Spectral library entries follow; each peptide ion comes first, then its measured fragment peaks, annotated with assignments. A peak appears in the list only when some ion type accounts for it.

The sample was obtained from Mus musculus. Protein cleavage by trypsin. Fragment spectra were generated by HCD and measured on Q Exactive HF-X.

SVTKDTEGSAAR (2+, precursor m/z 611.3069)
112.088	36	imm R-NH3
159.113	84	a2
175.120	48	y1
187.108	46	b2
461.249	35	y5
467.734	22	y9++
518.258	44	y10++
602.300	34	parent-H2O++
691.340	43	y7
806.366	100	y8
1035.507	38	y10
Est. probability: 0.99

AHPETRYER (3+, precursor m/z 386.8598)
84.045	14	imm E-H2O
110.072	44	imm H
175.119	81	y1
181.109	30	a2
209.104	57	b2
362.691	28	y5++
467.226	17	y3
475.739	100	y7++
675.321	40	b6-NH3
776.355	5	internal PETRYE
836.386	5	y6-NH3
Est. probability: 0.95